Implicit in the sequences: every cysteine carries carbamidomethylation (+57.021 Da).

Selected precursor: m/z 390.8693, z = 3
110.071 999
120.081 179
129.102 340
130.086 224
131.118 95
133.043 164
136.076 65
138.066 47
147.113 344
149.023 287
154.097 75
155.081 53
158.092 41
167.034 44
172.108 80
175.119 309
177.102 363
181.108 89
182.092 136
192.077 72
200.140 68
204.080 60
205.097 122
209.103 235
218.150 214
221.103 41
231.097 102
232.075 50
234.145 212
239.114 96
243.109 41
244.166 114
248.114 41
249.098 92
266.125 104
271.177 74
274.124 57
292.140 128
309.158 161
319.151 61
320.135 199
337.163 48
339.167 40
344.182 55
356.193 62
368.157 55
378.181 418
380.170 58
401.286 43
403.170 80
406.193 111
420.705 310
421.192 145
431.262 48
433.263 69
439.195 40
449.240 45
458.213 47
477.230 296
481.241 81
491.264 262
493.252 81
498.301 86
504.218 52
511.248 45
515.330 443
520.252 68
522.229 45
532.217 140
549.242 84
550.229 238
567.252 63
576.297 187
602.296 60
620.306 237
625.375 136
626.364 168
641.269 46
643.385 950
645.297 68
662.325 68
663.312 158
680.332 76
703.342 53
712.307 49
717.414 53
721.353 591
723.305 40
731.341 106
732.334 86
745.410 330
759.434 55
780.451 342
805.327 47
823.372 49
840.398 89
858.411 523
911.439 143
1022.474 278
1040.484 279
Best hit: IQAHTEICAK
Assignment confidence: 0.99
Calculated mass: 1169.5863 Da | Explained intensity: 41% | Bonds covered: 7 of 9 | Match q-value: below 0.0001 | Measured neutral mass: 1169.586 Da | Order taken from the database: I1-A3
Peak assignments: imm(H) 110.071, y1-H2O 129.102, y1-NH3 130.086, imm(C(cam)) 133.043, y1 147.113, y2-H2O 200.140, y2 218.150, int QAH 337.163, int TEI 344.182, int HTE 368.157, y3 378.181, y7-H2O^2 420.705, int AHTE 439.195, b8^2 477.230, int HTEI 481.241, y4 491.264, y9-H2O^2 520.252, y5-H2O 602.296, y5 620.306, b6-H2O 662.325, b6-NH3 663.312, b6 680.332, y6-H2O 703.342, y6 721.353, y7-H2O 840.398, y7 858.411, y8-H2O 911.439, y9-NH3 1040.484

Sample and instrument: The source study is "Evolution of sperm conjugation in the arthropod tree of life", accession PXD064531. Sample details: organism: Cuerna striata; material: spermatostyles (pooled from several males); extract: SDS-PAGE gel slice, in-gel tryptic digest; fraction: gel slice 2. Cleaved with trypsin. Instrument used: Orbitrap Fusion Lumos.